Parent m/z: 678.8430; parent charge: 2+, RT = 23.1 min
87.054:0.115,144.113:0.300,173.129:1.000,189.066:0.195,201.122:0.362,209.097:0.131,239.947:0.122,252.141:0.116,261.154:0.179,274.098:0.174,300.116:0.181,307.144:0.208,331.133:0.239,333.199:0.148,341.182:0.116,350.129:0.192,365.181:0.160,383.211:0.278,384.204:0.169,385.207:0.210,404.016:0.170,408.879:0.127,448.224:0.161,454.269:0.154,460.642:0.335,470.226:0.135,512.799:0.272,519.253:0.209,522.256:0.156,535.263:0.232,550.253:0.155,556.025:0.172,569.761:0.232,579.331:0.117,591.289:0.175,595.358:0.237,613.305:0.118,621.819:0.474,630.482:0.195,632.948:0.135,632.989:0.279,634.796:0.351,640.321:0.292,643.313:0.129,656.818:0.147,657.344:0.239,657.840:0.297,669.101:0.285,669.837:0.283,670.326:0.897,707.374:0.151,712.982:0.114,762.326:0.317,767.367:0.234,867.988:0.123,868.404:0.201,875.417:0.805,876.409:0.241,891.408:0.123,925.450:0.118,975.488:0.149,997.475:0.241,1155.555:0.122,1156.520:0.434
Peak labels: none
What it could be: not identified

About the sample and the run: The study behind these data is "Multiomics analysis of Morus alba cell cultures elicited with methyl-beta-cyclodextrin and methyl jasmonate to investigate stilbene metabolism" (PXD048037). The material is from Morus alba. Recorded for this sample: material: suspension culture cells; extract: total protein, phenol extraction, tryptic digest. Proteins were cut into peptides with trypsin. Run on 6550 iFunnel Q-TOF LC/MS, fragmented with CID.